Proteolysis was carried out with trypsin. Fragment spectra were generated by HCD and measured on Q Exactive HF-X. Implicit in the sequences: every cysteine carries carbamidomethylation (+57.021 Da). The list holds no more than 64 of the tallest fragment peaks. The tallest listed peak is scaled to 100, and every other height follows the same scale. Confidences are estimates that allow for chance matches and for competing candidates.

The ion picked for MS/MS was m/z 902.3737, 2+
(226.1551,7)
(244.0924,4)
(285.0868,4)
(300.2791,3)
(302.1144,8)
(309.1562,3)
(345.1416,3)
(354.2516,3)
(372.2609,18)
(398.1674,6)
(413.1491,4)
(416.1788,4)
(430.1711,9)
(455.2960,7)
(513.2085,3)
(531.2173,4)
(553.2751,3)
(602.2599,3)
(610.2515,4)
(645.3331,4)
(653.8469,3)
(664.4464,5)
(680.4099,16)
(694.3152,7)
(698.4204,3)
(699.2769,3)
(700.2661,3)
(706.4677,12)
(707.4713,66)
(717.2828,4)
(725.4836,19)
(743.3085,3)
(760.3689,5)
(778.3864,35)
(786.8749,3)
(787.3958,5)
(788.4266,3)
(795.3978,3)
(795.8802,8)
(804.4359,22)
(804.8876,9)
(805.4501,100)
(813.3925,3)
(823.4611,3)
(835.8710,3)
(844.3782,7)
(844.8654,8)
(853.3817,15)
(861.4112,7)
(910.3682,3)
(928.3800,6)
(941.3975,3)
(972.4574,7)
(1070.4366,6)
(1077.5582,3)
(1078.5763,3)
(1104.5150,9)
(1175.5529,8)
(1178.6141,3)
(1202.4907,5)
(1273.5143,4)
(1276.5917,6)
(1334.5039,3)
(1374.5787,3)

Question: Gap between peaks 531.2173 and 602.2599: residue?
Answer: Delta = 71.0426; match: alanine (A) (residue mass 71.0371).

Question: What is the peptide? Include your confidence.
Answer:
1. WDQTADQT[Phospho]PGAT[Phospho]PKK | very strong

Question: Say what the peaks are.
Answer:
- y7, 778.39
- y3, 372.26
- y7-98, 680.41
- parent-98^2, 853.38
- b3, 430.17
- y10-98, 1104.52
- y11-98, 1175.55
- b2, 302.11
- y8-98, 861.41
- y4-98, 455.30
- b8-98, 928.38
- y12-98, 1276.59
- y9-17, 1070.44
- y10, 1202.49
- y7-18, 760.37
- int(DQTA), 416.18
- y11, 1273.51
- b6, 717.28
- b3-17, 413.15
- b4, 531.22
- y8-18, 941.40
- y13-17^2, 743.31
- b4-18, 513.21
- y4, 553.28
- y12, 1374.58
- y3-18, 354.25
- b6-18, 699.28
- b5, 602.26
- b12-98, 1334.50
- b6-17, 700.27
- int(DQT), 345.14

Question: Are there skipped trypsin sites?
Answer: Yes: after K14 (1 in all).